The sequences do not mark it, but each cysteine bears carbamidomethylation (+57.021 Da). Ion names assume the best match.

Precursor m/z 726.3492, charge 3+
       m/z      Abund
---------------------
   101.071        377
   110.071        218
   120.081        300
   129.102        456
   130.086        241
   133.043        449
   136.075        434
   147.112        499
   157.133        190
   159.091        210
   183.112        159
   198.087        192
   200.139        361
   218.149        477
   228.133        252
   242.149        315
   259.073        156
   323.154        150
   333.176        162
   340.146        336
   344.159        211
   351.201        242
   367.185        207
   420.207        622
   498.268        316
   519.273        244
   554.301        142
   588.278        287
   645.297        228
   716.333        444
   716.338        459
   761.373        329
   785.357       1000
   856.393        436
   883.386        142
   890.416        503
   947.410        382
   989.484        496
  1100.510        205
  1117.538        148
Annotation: y1 +K (147.112); y2 +A (218.149); y3 +D (333.176); y4 +S (420.207); y5 +V (519.273); y7 +NQ (761.373); y8 +E (890.416); y9 +V (989.484); y10 +Q (1117.538); b5 (588.278); b6 +G (645.297); b7 +A (716.338); b9 +CA (947.410); y1-H2O (129.102); y1-NH3 (130.086); y2-H2O (200.139); y10-NH3 (1100.510); b2-NH3 (259.073); a1 (101.071); internal QV (228.133); internal IQ (242.149); C(cam) immonium (133.043)
Candidate: QM[Oxidation]IQAGACAIQVENQVSDAK
Probability correct: 99%
Modified residues: oxidation on M2; Molecular formula: C88H149N27O33S2; Monoisotopic mass: 2176.0253 Da; Share of listed intensity explained: 59%; Bond coverage: 13 of 19; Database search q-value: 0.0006

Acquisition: Enzyme used for proteolysis: trypsin. Instrument = Q Exactive. Fragments with a clear isotope pattern were recalculated as singly charged ions.